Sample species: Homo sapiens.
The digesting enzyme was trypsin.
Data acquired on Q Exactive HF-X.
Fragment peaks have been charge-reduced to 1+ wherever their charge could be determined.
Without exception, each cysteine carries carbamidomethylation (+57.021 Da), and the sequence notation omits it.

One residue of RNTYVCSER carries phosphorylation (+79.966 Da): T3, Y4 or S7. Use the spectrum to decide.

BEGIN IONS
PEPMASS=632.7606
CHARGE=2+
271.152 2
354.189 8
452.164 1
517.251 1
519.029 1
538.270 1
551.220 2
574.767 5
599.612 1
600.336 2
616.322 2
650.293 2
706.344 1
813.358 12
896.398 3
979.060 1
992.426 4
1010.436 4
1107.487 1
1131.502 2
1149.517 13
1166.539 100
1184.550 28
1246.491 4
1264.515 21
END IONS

site: T3 | peptide: RNT[Phospho]YVCSER. The fragment evidence, b3 at 452.164 and y6 at 813.358, agrees with T3 but not with Y4. It is T3, and not S7, that fits y4 at 551.220, y5 at 650.293 and y6 at 813.358.

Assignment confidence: 0.99
Fragment annotation:
m/z 551.220: y4
m/z 650.293: y5
m/z 813.358: y6
m/z 271.152: b2
m/z 452.164: b3
m/z 896.398: y7-H3PO4
m/z 1010.436: y8-H3PO4
m/z 354.189: b3-H3PO4
m/z 517.251: b4-H3PO4
m/z 616.322: b5-H3PO4
m/z 992.426: b8-H3PO4
m/z 1264.515: parent